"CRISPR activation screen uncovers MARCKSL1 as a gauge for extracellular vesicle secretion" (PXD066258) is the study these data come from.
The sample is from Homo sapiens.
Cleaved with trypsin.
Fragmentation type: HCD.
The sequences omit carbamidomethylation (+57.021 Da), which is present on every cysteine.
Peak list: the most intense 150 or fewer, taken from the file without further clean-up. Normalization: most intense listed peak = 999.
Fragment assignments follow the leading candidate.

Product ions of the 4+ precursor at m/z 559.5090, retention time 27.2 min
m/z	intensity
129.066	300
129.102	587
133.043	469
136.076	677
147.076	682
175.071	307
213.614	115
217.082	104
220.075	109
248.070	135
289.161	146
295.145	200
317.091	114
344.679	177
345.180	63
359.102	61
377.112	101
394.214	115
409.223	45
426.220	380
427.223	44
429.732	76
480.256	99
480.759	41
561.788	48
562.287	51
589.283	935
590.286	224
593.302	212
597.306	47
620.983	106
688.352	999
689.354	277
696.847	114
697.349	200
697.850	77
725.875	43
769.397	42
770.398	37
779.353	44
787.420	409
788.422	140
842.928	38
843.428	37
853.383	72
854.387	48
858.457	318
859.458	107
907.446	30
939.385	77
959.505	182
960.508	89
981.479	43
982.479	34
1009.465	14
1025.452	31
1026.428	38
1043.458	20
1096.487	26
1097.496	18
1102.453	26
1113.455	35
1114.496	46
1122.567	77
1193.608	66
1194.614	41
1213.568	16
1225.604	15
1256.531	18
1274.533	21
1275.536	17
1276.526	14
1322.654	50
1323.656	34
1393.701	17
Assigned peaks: 133.043: imm C(cam), 136.076: imm Y, 147.076: a2, 175.071: b2, 213.614: y3^2, 217.082: internal SE, 220.075: internal SC-CO, 248.070: internal SC, 289.161: y2, 295.145: y4^2, 317.091: b3-H2O, 344.679: y5^2, 345.180: y5^2 M+1, 359.102: internal CSE-H2O, 377.112: internal CSE, 394.214: y6^2, 426.220: y3, 427.223: y3 M+1, 429.732: y7^2, 480.256: y8^2, 480.759: y8^2 M+1, 561.788: y9^2, 562.287: y14^3, 589.283: y4, 590.286: y4 M+1, 597.306: y10^2, 688.352: y5, 689.354: y5 M+1, 725.875: y12^2, 769.397: y13^2, 787.420: y6, 788.422: y6 M+1, 842.928: y14^2, 843.428: y14^2 M+1, 858.457: y7, 859.458: y7 M+1, 907.446: y15^2, 959.505: y8, 960.508: y8 M+1, 1113.455: b10, 1122.567: y9, 1193.608: y10, 1194.614: y10 M+1, 1322.654: y11, 1323.656: y11 M+1
Proposed peptide: SSCSEFSKEAYTAVVYHNR (prob. 99%)
PTMs: only the fixed ones
Molecular formula: C96H143N27O33S
Precursor error: +0.3 ppm
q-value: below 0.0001